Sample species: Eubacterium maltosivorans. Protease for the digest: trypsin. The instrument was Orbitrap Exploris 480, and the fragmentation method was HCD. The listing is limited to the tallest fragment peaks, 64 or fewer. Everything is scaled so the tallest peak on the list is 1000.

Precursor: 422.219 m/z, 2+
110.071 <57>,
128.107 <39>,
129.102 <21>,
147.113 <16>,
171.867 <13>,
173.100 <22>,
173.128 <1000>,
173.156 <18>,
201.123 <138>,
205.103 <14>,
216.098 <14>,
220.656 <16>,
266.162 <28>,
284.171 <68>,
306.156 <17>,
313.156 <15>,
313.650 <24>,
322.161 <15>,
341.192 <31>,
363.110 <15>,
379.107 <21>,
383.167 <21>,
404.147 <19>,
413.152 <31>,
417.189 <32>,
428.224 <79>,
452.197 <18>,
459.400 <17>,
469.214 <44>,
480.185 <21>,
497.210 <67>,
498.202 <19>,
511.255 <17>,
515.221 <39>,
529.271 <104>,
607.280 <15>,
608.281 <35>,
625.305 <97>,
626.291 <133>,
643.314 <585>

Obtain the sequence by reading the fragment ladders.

Precursor m/z 422.219 at 2+ works out to 842.423 Da neutral mass.

y series | from C-terminus | start H2O + H+ (19.018):
y1 147.113: +128.095 = K
y2 284.171: +137.058 = H
y3 341.192: +57.021 = G
y4 428.224: +87.032 = S
y5 529.271: +101.047 = T
y6 643.314: +114.043 = N
The whole peptide (MH+) lies 200.12 above the last y ion, matching a gap consistent with L/I + S, or T + V

These singly charged ions give only part of the sequence: [gap 200.12]NTSGHK.

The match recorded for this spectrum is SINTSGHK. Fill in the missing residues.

200.12: SI, 200.116 by calculation
The peptide's calculated mass is 842.425 Da.

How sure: very strong, 99%
Explained peaks:
147.113: y1 +K
284.171: y2 +H
341.192: y3 +G
428.224: y4 +S
529.271: y5 +T
643.314: y6 +N
322.161: y6++
201.123: b2 +SI
129.102: y1-H2O
266.162: y2-H2O
625.305: y6-H2O
626.291: y6-NH3
313.156: y6-H2O++
313.650: y6-NH3++
173.128: a2
216.098: internal NT
383.167: internal TSGH
110.071: immonium H